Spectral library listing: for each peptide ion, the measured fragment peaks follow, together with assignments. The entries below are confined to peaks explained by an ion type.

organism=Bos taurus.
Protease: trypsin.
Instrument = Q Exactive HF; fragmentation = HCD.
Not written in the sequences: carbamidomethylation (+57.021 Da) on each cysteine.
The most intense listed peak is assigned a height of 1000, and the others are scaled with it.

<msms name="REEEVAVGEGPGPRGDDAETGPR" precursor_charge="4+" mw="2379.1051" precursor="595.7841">
<mz>175.119 187.072 201.123 229.117 244.093 312.166 329.192 415.192 430.242 544.236 559.286 615.308 630.320 643.304 662.814 686.343 691.325 714.341 745.349 755.845 775.349 784.358 813.409 833.896 869.409 870.426 999.471</mz>
<rel_int>146 132 107 44 69 46 68 48 245 430 47 68 122 564 269 158 376 1000 48 112 55 719 158 169 47 133 49</rel_int>
<ion>"y1+" "int GE" "int EV-CO" "int EV" "int GEG" "y3-NH3+" "y3+" "b3+" "y4+" "b4+" "y5+" "a5+" "y6+" "b5+" "y13++" "a6+" "y14++" "b6+" "y7+" "y15++" "y16-H2O++" "y16++" "b7+" "y17++" "y18++" "b8+" "b9+"</ion>
</msms>
Confidence in the match: 0.99

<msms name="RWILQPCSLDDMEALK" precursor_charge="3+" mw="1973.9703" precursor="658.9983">
<mz>147.113 159.093 260.197 456.272 541.361 569.353 591.308 669.422 697.413 821.371 934.454 1021.477 1278.568</mz>
<rel_int>229 102 162 465 137 473 143 189 1000 277 159 232 250</rel_int>
<ion>"y1+" "immonium W" "y2+" "b3+" "a4+" "b4+" "y5+" "a5+" "b5+" "y7+" "y8+" "y9+" "y11+"</ion>
</msms>
Confidence in the match: 0.99

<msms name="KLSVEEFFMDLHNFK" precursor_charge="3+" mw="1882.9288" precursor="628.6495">
<mz>147.113 408.221 545.287 658.363 773.391 833.445 904.430 980.512 1051.509</mz>
<rel_int>1000 520 671 720 770 691 898 509 600</rel_int>
<ion>"y1+" "y3+" "y4+" "y5+" "y6+" "b7+" "y7+" "b8+" "y8+"</ion>
</msms>
Confidence in the match: 0.99

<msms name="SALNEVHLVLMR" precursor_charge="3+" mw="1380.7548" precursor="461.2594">
<mz>159.077 175.119 306.160 518.311 768.454 867.521</mz>
<rel_int>761 785 229 917 1000 446</rel_int>
<ion>"b2+" "y1+" "y2+" "y4+" "y6+" "y7+"</ion>
</msms>
Confidence in the match: 0.99

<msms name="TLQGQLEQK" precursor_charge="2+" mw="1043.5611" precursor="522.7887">
<mz>147.113 158.092 186.087 187.144 197.128 215.139 242.150 243.134 257.161 258.145 275.171 343.196 371.191 382.207 386.204 404.212 406.717 517.297 702.379 812.430 813.413 830.436</mz>
<rel_int>145 35 41 1000 23 170 32 36 79 104 83 21 23 27 72 44 79 74 283 88 231 171</rel_int>
<ion>"y1+" "int QG-CO" "int QG" "a2+" "b2-H2O+" "b2+" "int LQ" "int LE" "y2-H2O+" "y2-NH3+" "y2+" "b3+" "int QLE" "b4-H2O+" "y3-H2O+" "y3+" "y7-H2O++" "y4+" "y6+" "y7-H2O+" "y7-NH3+" "y7+"</ion>
</msms>
Confidence in the match: 0.99